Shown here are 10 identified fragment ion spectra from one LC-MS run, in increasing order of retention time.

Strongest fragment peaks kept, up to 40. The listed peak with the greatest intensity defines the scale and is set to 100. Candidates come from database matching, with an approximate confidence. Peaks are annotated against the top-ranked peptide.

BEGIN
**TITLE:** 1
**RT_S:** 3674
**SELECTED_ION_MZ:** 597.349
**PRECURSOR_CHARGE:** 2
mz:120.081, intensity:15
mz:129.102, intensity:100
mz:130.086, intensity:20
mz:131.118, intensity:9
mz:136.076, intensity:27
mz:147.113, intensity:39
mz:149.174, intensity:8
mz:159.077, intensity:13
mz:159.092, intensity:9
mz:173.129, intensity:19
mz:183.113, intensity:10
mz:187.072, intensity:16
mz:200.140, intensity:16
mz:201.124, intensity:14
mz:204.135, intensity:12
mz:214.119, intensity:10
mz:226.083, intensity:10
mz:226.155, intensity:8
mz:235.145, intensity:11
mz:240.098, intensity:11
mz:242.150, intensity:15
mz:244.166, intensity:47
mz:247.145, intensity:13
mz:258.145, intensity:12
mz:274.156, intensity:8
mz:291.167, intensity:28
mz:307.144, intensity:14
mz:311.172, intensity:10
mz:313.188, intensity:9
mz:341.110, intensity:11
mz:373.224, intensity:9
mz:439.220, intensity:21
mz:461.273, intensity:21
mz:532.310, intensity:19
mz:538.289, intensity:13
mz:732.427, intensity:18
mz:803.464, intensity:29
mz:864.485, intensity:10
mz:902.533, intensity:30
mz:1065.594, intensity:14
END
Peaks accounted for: [(129.102, "y1-H2O"), (130.086, "y1-NH3"), (136.076, "immonium Y"), (147.113, "y1"), (204.135, "y2"), (242.150, "int LAG"), (258.145, "y6-NH3++"), (274.156, "b2-H2O"), (291.167, "y3"), (373.224, "b3-H2O"), (461.273, "y5"), (532.310, "y6"), (732.427, "y8"), (803.464, "y9"), (902.533, "y10"), (1065.594, "y11")]
Candidate: KYVASLAGLSGK - 99%
Molecular formula: C54H92N14O16
Calculated monoisotopic mass: 1192.6816 Da
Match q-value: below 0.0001

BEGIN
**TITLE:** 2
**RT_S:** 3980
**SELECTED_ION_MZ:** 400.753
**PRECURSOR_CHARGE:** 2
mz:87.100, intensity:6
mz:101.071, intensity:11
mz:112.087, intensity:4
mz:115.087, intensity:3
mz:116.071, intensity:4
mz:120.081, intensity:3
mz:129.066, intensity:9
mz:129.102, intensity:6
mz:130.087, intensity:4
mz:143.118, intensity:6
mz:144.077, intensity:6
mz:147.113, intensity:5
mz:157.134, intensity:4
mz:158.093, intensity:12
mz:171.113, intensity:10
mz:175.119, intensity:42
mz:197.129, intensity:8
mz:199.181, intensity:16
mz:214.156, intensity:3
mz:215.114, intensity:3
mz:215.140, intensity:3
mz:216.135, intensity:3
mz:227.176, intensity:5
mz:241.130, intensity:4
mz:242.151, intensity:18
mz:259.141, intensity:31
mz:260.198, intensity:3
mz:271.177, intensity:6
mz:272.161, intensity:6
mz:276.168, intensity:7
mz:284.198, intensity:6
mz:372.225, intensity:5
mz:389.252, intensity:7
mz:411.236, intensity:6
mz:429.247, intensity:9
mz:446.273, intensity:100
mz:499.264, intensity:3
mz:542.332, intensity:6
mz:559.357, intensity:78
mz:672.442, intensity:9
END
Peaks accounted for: [(101.071, "a2"), (112.087, "immonium R-NH3"), (129.066, "b2"), (143.118, "int LG-CO"), (158.093, "y1-NH3"), (171.113, "int LG"), (175.119, "y1"), (197.129, "int LT-H2O"), (199.181, "int IL-CO"), (214.156, "a3"), (215.140, "int LT"), (227.176, "int IL"), (242.151, "b3"), (259.141, "y2-NH3"), (271.177, "y5-H2O++"), (272.161, "int GLT"), (276.168, "y2"), (284.198, "int ILG"), (372.225, "y3-NH3"), (389.252, "y3"), (429.247, "y4-NH3"), (446.273, "y4"), (542.332, "y5-NH3"), (559.357, "y5"), (672.442, "y6")]
Candidate: GAILGLTR - 99%
Molecular formula: C35H65N11O10
Calculated monoisotopic mass: 799.4916 Da
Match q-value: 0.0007

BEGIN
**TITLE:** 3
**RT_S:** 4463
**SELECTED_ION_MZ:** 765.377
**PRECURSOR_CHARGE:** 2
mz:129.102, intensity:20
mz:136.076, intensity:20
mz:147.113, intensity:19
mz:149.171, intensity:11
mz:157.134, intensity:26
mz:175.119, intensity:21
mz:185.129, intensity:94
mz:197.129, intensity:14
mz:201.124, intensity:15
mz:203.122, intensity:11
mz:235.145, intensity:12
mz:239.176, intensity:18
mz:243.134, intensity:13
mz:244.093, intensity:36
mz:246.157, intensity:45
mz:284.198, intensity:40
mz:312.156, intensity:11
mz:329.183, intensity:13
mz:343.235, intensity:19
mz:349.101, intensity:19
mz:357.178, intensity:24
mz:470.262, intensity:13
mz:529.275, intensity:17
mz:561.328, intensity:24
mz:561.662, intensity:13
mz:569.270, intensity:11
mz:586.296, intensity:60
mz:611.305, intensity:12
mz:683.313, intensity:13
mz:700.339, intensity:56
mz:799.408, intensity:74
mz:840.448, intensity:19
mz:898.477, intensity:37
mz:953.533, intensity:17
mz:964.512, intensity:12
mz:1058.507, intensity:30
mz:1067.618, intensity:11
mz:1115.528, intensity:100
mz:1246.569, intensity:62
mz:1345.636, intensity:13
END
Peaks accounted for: [(157.134, "a2"), (175.119, "y1"), (185.129, "b2"), (246.157, "y2"), (284.198, "b3"), (349.101, "int MGC[Carbamidomethyl]"), (529.275, "y5"), (569.270, "y6-NH3"), (586.296, "y6"), (683.313, "y7-NH3"), (700.339, "y7"), (799.408, "y8"), (898.477, "y9"), (1058.507, "y10"), (1115.528, "y11"), (1246.569, "y12"), (1345.636, "y13")]
Candidate: IAVMGC[Carbamidomethyl]VVNGPGEAR - 90%
Molecular formula: C63H108N20O20S2
Calculated monoisotopic mass: 1528.7490 Da
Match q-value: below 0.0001

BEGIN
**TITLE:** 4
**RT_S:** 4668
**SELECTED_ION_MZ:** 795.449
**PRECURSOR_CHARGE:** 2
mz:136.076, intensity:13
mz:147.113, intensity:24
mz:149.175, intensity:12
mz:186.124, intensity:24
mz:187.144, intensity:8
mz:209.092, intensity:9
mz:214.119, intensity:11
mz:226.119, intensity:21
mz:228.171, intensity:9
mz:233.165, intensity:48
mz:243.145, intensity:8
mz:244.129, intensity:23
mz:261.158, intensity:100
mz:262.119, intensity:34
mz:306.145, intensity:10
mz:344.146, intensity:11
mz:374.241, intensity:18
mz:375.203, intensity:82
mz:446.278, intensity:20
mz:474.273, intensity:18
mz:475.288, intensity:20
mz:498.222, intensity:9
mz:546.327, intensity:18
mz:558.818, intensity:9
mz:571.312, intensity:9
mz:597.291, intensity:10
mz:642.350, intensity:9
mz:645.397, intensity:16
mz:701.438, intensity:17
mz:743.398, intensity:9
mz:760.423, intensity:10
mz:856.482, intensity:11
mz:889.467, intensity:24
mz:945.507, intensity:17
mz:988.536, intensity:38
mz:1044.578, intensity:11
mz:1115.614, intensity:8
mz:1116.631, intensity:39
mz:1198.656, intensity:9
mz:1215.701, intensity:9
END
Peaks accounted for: [(147.113, "y1"), (186.124, "int NV-CO"), (214.119, "int NV"), (228.171, "int VK"), (233.165, "a2"), (243.145, "y2-H2O"), (244.129, "y2-NH3"), (261.158, "b2"), (262.119, "int FN"), (344.146, "int VED"), (374.241, "y3"), (375.203, "b3"), (446.278, "a4"), (474.273, "b4"), (475.288, "y4"), (546.327, "y5"), (558.818, "y10++"), (645.397, "y6"), (701.438, "b6"), (743.398, "y7-NH3"), (760.423, "y7"), (889.467, "y8"), (945.507, "b8"), (988.536, "y9"), (1044.578, "b9"), (1115.614, "b10"), (1116.631, "y10"), (1198.656, "b11-H2O"), (1215.701, "y11")]
Candidate: IFNVKVEDVATINK - 99%
Molecular formula: C72H120N18O22
Calculated monoisotopic mass: 1588.8825 Da
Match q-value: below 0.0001

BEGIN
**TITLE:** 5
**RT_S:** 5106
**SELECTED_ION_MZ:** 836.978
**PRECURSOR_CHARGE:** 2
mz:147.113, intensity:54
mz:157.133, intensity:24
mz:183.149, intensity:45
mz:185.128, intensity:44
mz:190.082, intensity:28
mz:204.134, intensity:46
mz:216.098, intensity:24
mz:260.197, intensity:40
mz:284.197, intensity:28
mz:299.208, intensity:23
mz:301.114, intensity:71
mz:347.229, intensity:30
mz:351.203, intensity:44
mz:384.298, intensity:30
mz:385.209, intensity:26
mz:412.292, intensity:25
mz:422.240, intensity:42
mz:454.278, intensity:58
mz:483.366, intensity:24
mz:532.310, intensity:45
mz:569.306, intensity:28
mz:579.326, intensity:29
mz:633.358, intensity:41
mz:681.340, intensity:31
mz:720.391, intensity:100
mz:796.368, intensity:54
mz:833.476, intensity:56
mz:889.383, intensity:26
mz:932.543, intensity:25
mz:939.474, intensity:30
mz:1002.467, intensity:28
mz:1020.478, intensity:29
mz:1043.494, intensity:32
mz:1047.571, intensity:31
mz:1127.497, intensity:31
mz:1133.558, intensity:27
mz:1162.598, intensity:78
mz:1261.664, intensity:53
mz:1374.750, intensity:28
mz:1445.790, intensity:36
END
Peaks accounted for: [(147.113, "y1"), (157.133, "int AL-CO"), (185.128, "int AL"), (216.098, "int QS"), (260.197, "y2"), (284.197, "int VAL"), (299.208, "b3"), (347.229, "y3"), (384.298, "a4"), (412.292, "b4"), (532.310, "y5"), (633.358, "y6"), (720.391, "y7"), (833.476, "y8"), (932.543, "y9"), (1047.571, "y10"), (1162.598, "y11"), (1261.664, "y12"), (1374.750, "y13"), (1445.790, "y14")]
Candidate: KVALVDDVISTGQSLK - 99%
Molecular formula: C73H129N19O25
Calculated monoisotopic mass: 1671.9407 Da
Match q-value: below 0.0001

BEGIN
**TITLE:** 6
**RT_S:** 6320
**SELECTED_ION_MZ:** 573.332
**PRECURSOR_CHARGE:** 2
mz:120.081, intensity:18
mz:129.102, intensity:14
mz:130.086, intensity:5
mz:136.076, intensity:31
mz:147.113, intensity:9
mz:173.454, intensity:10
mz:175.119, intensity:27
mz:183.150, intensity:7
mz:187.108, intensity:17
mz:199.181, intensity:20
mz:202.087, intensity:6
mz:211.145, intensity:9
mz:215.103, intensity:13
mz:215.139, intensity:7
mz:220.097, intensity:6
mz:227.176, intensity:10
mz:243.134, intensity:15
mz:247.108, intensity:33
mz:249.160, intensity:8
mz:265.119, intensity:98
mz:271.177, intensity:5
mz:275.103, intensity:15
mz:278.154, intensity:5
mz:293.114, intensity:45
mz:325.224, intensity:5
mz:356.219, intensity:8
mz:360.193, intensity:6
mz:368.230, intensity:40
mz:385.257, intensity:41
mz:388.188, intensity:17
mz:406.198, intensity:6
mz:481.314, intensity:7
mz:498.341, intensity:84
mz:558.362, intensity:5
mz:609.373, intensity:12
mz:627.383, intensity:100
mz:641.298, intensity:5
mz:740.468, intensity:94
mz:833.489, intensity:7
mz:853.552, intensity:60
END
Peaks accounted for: [(136.076, "immonium Y"), (175.119, "y1"), (183.150, "int LP-CO"), (199.181, "int LL-CO"), (211.145, "int LP"), (215.139, "int LE-CO"), (227.176, "int LL"), (243.134, "int LE"), (265.119, "a2"), (271.177, "y2-NH3"), (275.103, "b2-H2O"), (293.114, "b2"), (356.219, "int LLE"), (368.230, "y3-NH3"), (385.257, "y3"), (388.188, "b3-H2O"), (406.198, "b3"), (481.314, "y4-NH3"), (498.341, "y4"), (609.373, "y5-H2O"), (627.383, "y5"), (740.468, "y6"), (853.552, "y7")]
Candidate: EYLLELPLR - 99%
Molecular formula: C54H88N12O15
Calculated monoisotopic mass: 1144.6492 Da
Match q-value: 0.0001

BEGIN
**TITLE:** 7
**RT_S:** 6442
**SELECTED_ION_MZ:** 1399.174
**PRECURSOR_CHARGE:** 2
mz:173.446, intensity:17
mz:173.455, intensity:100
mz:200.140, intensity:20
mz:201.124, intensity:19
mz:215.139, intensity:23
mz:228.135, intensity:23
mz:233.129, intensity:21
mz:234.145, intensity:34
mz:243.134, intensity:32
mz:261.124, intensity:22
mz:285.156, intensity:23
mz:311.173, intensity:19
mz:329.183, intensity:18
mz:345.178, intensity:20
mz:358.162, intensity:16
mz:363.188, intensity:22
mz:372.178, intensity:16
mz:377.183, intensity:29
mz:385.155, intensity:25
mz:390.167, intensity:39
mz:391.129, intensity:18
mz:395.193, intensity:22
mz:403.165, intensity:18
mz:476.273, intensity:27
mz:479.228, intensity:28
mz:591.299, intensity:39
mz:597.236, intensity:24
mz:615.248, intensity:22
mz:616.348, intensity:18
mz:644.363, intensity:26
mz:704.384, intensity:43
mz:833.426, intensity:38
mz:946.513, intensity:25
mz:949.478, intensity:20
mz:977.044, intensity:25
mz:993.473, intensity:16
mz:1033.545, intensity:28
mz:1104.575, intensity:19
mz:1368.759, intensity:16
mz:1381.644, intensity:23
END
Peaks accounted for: [(200.140, "int NL-CO"), (201.124, "int SL"), (215.139, "a2"), (228.135, "int NL"), (234.145, "y2"), (243.134, "b2"), (311.173, "int LTN-H2O"), (329.183, "int LTN"), (345.178, "y3-H2O"), (358.162, "int ELD"), (363.188, "y3"), (385.155, "b3-H2O"), (391.129, "int C[Carbamidomethyl]TE"), (403.165, "b3"), (476.273, "y4"), (591.299, "y5"), (615.248, "b5-H2O"), (704.384, "y6"), (833.426, "y7"), (946.513, "y8"), (1033.545, "y9"), (1104.575, "y10")]
Candidate: ELC[Carbamidomethyl]TELTNLYNNNNASLELDLESK - 90%
Molecular formula: C117H189N31O46S
Calculated monoisotopic mass: 2796.3124 Da
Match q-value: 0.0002

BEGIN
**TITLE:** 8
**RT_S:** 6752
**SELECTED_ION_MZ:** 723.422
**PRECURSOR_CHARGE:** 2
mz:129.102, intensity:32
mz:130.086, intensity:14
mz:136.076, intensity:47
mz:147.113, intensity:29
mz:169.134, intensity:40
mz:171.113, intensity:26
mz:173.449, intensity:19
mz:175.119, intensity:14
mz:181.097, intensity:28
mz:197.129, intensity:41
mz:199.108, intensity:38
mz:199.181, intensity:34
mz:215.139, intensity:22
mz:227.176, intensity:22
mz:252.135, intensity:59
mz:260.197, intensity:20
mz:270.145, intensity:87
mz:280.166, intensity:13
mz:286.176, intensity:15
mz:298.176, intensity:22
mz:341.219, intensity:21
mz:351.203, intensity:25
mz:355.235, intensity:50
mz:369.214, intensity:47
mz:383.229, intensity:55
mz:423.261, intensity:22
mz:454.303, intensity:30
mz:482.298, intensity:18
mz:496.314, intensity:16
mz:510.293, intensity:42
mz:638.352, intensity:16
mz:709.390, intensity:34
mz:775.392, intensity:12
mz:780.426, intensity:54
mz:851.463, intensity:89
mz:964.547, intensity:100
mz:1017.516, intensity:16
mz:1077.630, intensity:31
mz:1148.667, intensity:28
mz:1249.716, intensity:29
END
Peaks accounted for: [(129.102, "y1-H2O"), (130.086, "y1-NH3"), (136.076, "immonium Y"), (147.113, "y1"), (169.134, "a2"), (171.113, "int PT-CO"), (181.097, "int PT-H2O"), (197.129, "b2"), (199.108, "int PT"), (199.181, "int IL-CO"), (227.176, "int IL"), (252.135, "int PTA-H2O"), (260.197, "y2"), (270.145, "int PTA"), (280.166, "b3-H2O"), (286.176, "int TAI"), (298.176, "b3"), (341.219, "a4"), (351.203, "b4-H2O"), (369.214, "b4"), (383.229, "int PTAI"), (423.261, "y3"), (454.303, "a5"), (482.298, "b5"), (496.314, "int PTAIL"), (510.293, "y4"), (638.352, "y5"), (709.390, "y6"), (780.426, "y7"), (851.463, "y8"), (964.547, "y9"), (1077.630, "y10"), (1148.667, "y11"), (1249.716, "y12")]
Candidate: VPTAILAAAQSYLK - 99%
Molecular formula: C67H112N16O19
Calculated monoisotopic mass: 1444.8290 Da
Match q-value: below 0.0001

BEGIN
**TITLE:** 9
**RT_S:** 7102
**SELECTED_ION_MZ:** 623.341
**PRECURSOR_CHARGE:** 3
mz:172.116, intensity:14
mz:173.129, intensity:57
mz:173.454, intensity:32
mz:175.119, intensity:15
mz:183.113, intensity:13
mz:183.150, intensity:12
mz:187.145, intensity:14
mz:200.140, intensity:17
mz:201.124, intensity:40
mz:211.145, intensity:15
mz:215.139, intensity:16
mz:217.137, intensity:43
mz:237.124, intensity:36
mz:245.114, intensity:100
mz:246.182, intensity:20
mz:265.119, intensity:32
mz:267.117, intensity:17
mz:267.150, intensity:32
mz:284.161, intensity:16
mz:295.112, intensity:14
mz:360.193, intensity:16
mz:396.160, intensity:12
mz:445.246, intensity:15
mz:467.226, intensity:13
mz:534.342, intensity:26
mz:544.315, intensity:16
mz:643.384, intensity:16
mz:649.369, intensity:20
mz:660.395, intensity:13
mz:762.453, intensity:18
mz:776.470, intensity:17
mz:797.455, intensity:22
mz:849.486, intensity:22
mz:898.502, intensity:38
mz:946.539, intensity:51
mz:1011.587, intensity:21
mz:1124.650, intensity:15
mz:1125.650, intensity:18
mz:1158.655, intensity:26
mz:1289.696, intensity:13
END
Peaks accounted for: [(175.119, "y1"), (217.137, "a2"), (534.342, "y4"), (649.369, "y5"), (762.453, "y6"), (849.486, "y7"), (946.539, "y8")]
Candidate: MIYSVTLNPSIDFIVR - 90%
Molecular formula: C86H138N20O24S
Calculated monoisotopic mass: 1866.9914 Da
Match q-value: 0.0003
Another precursor seems to contribute: LSLTYMFITHDLSVVK/3 at m/z 623.01, with b2 201.124, y2 246.182, y6 660.395, y7 797.455, y8 898.502, y9 1011.587, y10 1158.655, y11 1289.696

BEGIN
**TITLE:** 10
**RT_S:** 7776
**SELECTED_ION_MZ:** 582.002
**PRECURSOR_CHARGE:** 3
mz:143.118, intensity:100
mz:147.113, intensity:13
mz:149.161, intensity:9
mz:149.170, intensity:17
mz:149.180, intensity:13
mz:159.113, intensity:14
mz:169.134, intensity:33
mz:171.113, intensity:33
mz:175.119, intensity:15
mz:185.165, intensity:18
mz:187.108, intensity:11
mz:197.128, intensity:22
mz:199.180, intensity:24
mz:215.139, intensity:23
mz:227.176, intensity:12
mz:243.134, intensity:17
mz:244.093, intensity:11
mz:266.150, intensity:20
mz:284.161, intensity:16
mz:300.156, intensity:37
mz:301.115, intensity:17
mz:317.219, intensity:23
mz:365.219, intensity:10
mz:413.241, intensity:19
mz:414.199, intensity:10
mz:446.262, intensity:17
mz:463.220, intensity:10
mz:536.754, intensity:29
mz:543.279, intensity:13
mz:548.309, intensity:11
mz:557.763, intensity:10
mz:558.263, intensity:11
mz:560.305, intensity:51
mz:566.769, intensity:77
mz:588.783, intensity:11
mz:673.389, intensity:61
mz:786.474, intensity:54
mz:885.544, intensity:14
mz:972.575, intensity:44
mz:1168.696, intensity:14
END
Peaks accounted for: [(143.118, "a2"), (147.113, "y1"), (159.113, "y3++"), (169.134, "int PV-CO"), (171.113, "b2"), (187.108, "int VS"), (197.128, "int PV"), (199.180, "int LL-CO"), (215.139, "int IE-CO"), (227.176, "int LL"), (243.134, "int IE"), (244.093, "int NE"), (266.150, "int PVS-H2O"), (284.161, "int PVS"), (300.156, "b3"), (301.115, "int NEG"), (317.219, "y3"), (413.241, "b4"), (414.199, "int LNEG"), (446.262, "y4"), (543.279, "y5-NH3"), (560.305, "y5"), (673.389, "y6"), (786.474, "y7"), (885.544, "y8"), (972.575, "y9"), (1168.696, "y11")]
Candidate: GIEIYPVSVLLNEGLK - 99%
Molecular formula: C81H134N18O24
Calculated monoisotopic mass: 1742.9818 Da
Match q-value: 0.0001

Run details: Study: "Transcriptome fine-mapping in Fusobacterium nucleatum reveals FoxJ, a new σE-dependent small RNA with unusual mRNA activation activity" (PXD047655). Species of origin: Fusobacterium nucleatum subsp. nucleatum ATCC 23726. Recorded for this sample: strain: ATCC 23726; material: cells; genome: NZ_CP028109.1. The protein sample was treated with trypsin for digestion. MS2 spectra: HCD, acquired on Orbitrap Fusion.